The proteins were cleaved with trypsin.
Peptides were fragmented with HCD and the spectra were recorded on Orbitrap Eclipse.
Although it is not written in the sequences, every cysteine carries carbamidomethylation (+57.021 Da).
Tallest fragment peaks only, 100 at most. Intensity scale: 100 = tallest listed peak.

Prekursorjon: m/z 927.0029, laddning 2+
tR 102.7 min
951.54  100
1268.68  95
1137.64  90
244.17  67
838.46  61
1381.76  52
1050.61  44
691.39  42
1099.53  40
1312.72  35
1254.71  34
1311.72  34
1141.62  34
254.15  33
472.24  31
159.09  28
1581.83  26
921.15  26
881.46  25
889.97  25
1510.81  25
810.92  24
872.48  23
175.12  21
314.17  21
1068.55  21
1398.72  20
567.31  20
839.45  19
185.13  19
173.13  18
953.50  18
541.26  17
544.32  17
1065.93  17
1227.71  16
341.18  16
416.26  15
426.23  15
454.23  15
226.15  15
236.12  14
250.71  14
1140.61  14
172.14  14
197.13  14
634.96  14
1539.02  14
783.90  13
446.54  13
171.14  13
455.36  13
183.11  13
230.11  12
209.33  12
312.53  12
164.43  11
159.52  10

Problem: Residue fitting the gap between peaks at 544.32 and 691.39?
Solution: The difference is 147.07, which corresponds to phenylalanine (F), residue mass 147.07.

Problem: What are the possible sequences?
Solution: {"ASIAEIMSVLFFQQLR": "99%"}

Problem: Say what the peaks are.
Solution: 175.12 [y1], 185.13 [int IA], 244.17 [a3], 254.15 [b3-H2O], 314.17 [int IAE], 416.26 [y3], 454.23 [b5-H2O], 472.24 [b5], 544.32 [y4], 567.31 [b6-H2O], 691.39 [y5], 838.46 [y6], 839.45 [y14-NH3++], 951.54 [y7], 1050.61 [y8], 1137.64 [y9], 1268.68 [y10], 1381.76 [y11], 1510.81 [y12], 1581.83 [y13]

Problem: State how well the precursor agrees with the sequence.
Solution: Using the theoretical m/z of 927.0031, one obtains an error of -0.2 ppm.

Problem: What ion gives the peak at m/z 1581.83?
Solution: m/z: 1581.83 | Ion: y13 | Description: the last 13 residues (AEIMSVLFFQQLR), charge 1+

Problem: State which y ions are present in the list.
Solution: y1, y3, y4, y5, y6, y7, y8, y9, y10, y11, y12 and y13.

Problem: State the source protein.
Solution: transketolase (Tkt, Q9VHN7), residues 41 to 56.